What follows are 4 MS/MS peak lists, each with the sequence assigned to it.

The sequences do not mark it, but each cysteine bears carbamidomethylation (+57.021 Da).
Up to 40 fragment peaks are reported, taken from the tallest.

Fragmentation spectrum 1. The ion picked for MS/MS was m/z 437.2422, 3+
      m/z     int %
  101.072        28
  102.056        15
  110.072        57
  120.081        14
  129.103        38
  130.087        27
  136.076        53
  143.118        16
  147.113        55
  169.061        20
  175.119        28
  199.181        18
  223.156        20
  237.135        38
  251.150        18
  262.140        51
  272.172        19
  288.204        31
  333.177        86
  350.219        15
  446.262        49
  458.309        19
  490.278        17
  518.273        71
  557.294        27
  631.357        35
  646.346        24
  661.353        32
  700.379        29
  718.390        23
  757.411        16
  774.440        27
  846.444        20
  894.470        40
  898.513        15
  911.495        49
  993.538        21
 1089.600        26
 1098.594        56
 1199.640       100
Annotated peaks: y1 +K = 147.113 | y2 +D = 262.140 | y3 +A = 333.177 | y4 +I = 446.262 | y6 +SQ = 661.353 | y7 +I = 774.440 | y8 +H = 911.495 | y1-H2O = 129.103 | y1-NH3 = 130.087 | y5-NH3 = 557.294 | y7-NH3 = 757.411 | y8-NH3 = 894.470 | y9-NH3 = 993.538 | b2-H2O = 169.061 | b5-H2O = 518.273 | b6-H2O = 631.357 | b7-H2O = 718.390 | b8-H2O = 846.444 | a1 = 102.056 | internal HI-CO = 223.156 | internal VH = 237.135 | internal HI = 251.150 | internal LVH = 350.219 | immonium Q = 101.072 | immonium H = 110.072
Putative peptide: EGLVHISQIADK - 99%

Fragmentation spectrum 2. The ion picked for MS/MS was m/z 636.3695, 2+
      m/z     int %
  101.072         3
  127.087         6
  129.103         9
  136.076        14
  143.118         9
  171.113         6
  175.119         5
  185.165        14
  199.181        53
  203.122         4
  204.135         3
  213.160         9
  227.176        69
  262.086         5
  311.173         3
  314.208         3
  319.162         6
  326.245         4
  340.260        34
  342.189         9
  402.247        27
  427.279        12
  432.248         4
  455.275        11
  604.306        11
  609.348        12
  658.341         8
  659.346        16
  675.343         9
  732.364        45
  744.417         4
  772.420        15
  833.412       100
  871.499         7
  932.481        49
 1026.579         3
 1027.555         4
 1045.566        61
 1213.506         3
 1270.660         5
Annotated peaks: y1 +R = 175.119 | y4 +GIG = 402.247 | y6 +SD = 604.306 | y7 +A = 675.343 | y8 +G = 732.364 | y9 +T = 833.412 | y10 +V = 932.481 | y11 +L = 1045.566 | b2 +II = 227.176 | b3 +L = 340.260 | y11-H2O = 1027.555 | a2 = 199.181 | internal GI-CO = 143.118 | internal GI = 171.113 | internal LV-CO = 185.165 | internal LV = 213.160 | internal LVT = 314.208 | internal ILV = 326.245
Putative peptide: IILVTGASDGIGR - 99%

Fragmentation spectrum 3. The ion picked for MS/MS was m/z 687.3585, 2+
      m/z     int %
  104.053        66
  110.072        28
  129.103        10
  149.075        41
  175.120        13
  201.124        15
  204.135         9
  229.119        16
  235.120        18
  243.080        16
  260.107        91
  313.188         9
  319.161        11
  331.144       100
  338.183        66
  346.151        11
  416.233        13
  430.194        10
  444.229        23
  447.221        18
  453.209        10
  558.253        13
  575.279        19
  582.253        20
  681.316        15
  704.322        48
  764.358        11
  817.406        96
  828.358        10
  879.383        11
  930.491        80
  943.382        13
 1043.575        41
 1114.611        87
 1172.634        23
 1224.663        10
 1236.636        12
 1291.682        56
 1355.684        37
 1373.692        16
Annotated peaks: y2 +GK = 204.135 | y3 +D = 319.161 | y4 +Q = 447.221 | y5 +Q = 575.279 | y6 +E = 704.322 | y7 +L = 817.406 | y8 +I = 930.491 | y9 +L = 1043.575 | y10 +A = 1114.611 | b2 +MQ = 260.107 | b3 +A = 331.144 | b4 +L = 444.229 | y1-H2O = 129.103 | y4-NH3 = 430.194 | y5-NH3 = 558.253 | y11-H2O = 1224.663 | b2-NH3 = 243.080 | a4 = 416.233 | internal QAL = 313.188 | immonium M = 104.053
Putative peptide: MQALILEQQDGK - 99%

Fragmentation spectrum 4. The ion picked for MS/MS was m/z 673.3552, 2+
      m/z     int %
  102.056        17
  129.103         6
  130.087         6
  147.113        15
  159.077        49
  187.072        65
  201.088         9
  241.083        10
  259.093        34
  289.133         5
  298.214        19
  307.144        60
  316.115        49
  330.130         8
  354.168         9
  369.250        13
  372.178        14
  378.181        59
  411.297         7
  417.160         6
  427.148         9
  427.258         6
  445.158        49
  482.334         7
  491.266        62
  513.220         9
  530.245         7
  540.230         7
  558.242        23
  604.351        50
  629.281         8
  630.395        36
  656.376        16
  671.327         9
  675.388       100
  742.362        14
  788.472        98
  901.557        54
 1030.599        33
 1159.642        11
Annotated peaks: y1 +K = 147.113 | y2 +C = 307.144 | y3 +A = 378.181 | y4 +L = 491.266 | y5 +I = 604.351 | y6 +A = 675.388 | y7 +L = 788.472 | y8 +L = 901.557 | y9 +E = 1030.599 | y10 +E = 1159.642 | b2 +DA = 187.072 | b3 +E = 316.115 | b4 +E = 445.158 | b5 +L = 558.242 | b6 +L = 671.327 | b7 +A = 742.362 | y1-H2O = 129.103 | y1-NH3 = 130.087 | y2-H2O = 289.133 | b4-H2O = 427.148 | b5-H2O = 540.230 | a2 = 159.077 | a4 = 417.160 | a5 = 530.245 | internal AE = 201.088 | internal EE-H2O = 241.083 | internal EE = 259.093 | internal LLA = 298.214 | internal AEE = 330.130 | internal EEL-H2O = 354.168 | internal AILA = 369.250 | internal EEL = 372.178 | internal LLAI = 411.297 | internal ELLA = 427.258 | immonium E = 102.056
Putative peptide: DAEELLAILACK - 99%

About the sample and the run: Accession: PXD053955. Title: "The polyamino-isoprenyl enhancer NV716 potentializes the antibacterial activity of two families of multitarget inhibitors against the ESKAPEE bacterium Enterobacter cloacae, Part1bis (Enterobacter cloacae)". Species sampled: Enterobacter cloacae. Cleaved with trypsin. Mass spectrometer: Q Exactive Plus. Processing: isotope clusters collapsed and converted to charge 1; other peaks left as measured.